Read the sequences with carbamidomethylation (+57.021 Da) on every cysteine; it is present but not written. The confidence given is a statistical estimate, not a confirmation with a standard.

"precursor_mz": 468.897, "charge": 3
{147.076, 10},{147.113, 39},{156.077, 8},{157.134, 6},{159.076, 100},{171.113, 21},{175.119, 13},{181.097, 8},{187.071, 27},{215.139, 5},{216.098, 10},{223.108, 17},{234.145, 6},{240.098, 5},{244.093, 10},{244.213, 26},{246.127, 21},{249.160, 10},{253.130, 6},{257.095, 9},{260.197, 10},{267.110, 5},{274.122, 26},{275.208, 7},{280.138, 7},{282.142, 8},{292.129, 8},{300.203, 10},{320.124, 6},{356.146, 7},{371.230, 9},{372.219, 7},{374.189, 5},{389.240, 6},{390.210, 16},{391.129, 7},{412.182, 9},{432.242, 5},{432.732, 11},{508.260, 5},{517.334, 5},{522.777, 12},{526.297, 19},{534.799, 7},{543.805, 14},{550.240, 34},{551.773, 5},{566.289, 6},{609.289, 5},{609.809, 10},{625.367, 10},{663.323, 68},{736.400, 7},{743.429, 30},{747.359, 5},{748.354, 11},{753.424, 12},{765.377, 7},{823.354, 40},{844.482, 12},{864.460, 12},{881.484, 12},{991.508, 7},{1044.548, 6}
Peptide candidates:
1) DASSYQQVHELK (near certain, 99%)
PTMs: none | Elemental formula: C60H93N17O22 | Calculated mass: 1403.6681 Da | Protein match: proton-translocating NAD(P)(+) transhydrogenase (EHI_055400, B1N4I3) | Position in protein: 148-159 | Stretches of unproven order: D1-A2
Explained peaks:
| m/z | ion |
|---|---|
| 147.11 | y1 |
| 159.08 | a2 |
| 187.07 | b2 |
| 260.20 | y2 |
| 371.23 | y3-H2O |
| 389.24 | y3 |
| 432.24 | y7-H2O^2 |
| 432.73 | y7-NH3^2 |
| 522.78 | y8^2 |
| 526.30 | y4 |
| 566.29 | y9^2 |
| 609.81 | y10^2 |
| 625.37 | y5 |
| 736.40 | y6-NH3 |
| 753.42 | y6 |
| 864.46 | y7-NH3 |
| 881.48 | y7 |
| 1044.55 | y8 |

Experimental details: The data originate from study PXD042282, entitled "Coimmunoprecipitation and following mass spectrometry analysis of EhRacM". This one is from Entamoeba histolytica HM-1:IMSS. Experimental condition: strain: HM-1:IMSS; material: trophozoites; genotype: HA-EhRacM overexpression; treatment: DSP crosslinking; medium: BIS medium; extract: anti-HA co-immunoprecipitation eluate. Proteolysis was carried out with trypsin. Run on Orbitrap Fusion Lumos.